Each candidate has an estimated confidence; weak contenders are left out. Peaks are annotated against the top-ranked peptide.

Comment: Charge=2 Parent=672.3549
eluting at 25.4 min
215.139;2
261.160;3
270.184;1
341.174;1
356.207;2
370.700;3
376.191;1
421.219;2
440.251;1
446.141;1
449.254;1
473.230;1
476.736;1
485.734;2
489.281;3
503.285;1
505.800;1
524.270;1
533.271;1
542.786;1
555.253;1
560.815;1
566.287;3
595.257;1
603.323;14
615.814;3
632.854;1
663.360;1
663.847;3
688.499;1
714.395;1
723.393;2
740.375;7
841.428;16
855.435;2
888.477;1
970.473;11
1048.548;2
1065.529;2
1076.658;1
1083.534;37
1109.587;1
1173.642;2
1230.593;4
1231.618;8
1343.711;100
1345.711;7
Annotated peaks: {"y3 +SNR": 376.191, "y4 +I": 489.281, "y5 +N": 603.323, "y6 +H": 740.375, "y6^2+": 370.700, "y7 +T": 841.428, "y7^2+": 421.219, "y8 +E": 970.473, "y8^2+": 485.734, "y9 +L": 1083.534, "y10^2+ +F": 615.814, "b2 +IF": 261.160, "b4 +LE": 503.285, "b7 +THN": 855.435, "y8-H2O^2+": 476.736, "y9-H2O": 1065.529, "y9-H2O^2+": 533.271, "b6-H2O": 723.393, "precursor-H2O^2+": 663.360, "precursor-NH3^2+": 663.847, "precursor": 1343.711}
Peptide call: IFLETHNISNR
Posterior probability: 99%
Calculated monoisotopic mass: 1342.6993 Da; Explained intensity: 81%; Bond coverage: 8 of 10; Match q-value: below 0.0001; Protein match: Glycosyltransferase involved in cell wall bisynthesis (SAMN05444388_105262, A0A1M5P7C7); Location: 5-15; Residues whose order the peaks leave open: S9-R11

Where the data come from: Source species: Flavobacterium johnsoniae. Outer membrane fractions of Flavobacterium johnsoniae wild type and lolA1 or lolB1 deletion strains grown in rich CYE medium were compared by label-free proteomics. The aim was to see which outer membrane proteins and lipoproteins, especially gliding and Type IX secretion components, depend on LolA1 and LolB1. Cleaved with trypsin. Data acquired on timsTOF Pro.